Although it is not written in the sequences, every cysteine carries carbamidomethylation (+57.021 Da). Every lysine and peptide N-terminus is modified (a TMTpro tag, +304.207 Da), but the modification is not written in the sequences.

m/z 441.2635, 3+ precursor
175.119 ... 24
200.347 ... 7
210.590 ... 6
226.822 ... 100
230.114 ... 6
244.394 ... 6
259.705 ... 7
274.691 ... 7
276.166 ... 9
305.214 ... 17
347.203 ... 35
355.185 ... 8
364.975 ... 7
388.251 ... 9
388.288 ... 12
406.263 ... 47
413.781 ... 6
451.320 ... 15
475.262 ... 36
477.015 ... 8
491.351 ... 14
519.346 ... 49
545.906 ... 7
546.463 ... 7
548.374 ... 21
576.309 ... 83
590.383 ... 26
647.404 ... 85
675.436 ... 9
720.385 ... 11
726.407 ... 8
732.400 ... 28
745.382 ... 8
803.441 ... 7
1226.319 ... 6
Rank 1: TIAGVTQATR
Chance of being right: 99%
Not ruled out: nothing close
Mods: only the fixed ones | Bonds covered: 9 of 9 | Protein: Uncharacterized protein (Bd0075, Q6MRK3) | Protein's organism: Bdellovibrio bacteriovorus | Measured neutral mass: 1320.769 Da | Residues the ladder does not order: none
Interpreted peaks:
175.119 ... 24 y1
200.347 ... 7 ?
210.590 ... 6 ?
226.822 ... 100 ?
230.114 ... 6 internal TQ
244.394 ... 6 ?
259.705 ... 7 ?
274.691 ... 7 ?
276.166 ... 9 y2
305.214 ... 17 tag ion
347.203 ... 35 y3
355.185 ... 8 ?
364.975 ... 7 ?
388.251 ... 9 ?
388.288 ... 12 ?
406.263 ... 47 b1
413.781 ... 6 ?
451.320 ... 15 ?
475.262 ... 36 y4
477.015 ... 8 ?
491.351 ... 14 a2
519.346 ... 49 b2
545.906 ... 7 ?
546.463 ... 7 ?
548.374 ... 21 ?
576.309 ... 83 y5
590.383 ... 26 b3
647.404 ... 85 b4
675.436 ... 9 ?
720.385 ... 11 ?
726.407 ... 8 ?
732.400 ... 28 y7
745.382 ... 8 ?
803.441 ... 7 y8
1226.319 ... 6 ?

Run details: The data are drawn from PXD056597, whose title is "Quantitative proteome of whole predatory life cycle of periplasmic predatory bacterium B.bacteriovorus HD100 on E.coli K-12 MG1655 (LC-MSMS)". Sample organism: Bdellovibrio bacteriovorus HD100. The proteins were cleaved with trypsin. MS used: Orbitrap Fusion Lumos.